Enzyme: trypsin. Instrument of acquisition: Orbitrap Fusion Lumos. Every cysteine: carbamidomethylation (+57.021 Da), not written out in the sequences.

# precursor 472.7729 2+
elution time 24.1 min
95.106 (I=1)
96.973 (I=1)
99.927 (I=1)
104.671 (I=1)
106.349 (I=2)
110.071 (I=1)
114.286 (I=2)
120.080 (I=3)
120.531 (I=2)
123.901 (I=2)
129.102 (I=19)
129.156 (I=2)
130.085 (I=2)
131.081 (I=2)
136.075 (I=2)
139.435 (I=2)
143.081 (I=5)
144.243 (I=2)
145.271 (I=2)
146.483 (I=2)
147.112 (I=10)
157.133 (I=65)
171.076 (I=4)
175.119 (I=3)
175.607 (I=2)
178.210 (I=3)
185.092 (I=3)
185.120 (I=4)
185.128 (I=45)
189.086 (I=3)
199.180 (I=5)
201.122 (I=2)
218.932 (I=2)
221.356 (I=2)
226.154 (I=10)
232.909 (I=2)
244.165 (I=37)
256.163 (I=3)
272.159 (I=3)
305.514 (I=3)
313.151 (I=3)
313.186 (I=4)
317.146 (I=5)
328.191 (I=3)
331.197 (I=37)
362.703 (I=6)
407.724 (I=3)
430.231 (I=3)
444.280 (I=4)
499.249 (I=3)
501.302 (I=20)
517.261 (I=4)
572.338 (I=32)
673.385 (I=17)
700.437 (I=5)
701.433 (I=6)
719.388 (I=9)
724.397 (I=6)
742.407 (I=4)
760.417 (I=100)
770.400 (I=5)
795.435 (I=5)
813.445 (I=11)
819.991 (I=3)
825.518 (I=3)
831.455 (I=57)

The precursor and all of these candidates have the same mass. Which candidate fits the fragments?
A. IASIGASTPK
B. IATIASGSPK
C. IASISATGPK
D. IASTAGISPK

Answer: D
Totals of matched b and y ions: 7 for A, 6 for B, 7 for C and 11 for D.

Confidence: very strong, 99%
Assigned peaks: 147.112 -> y1; 244.165 -> y2; 331.197 -> y3; 444.280 -> y4; 501.302 -> y5; 572.338 -> y6; 673.385 -> y7; 760.417 -> y8; 831.455 -> y9; 185.128 -> b2; 272.159 -> b3; 129.102 -> y1-18; 130.085 -> y1-17; 226.154 -> y2-18; 313.186 -> y3-18; 328.191 -> y7-18^2; 742.407 -> y8-18; 813.445 -> y9-18; 157.133 -> a2; 171.076 -> internal ST-18; 185.092 -> internal SP; 189.086 -> internal ST; 201.122 -> internal IS; 317.146 -> internal STAG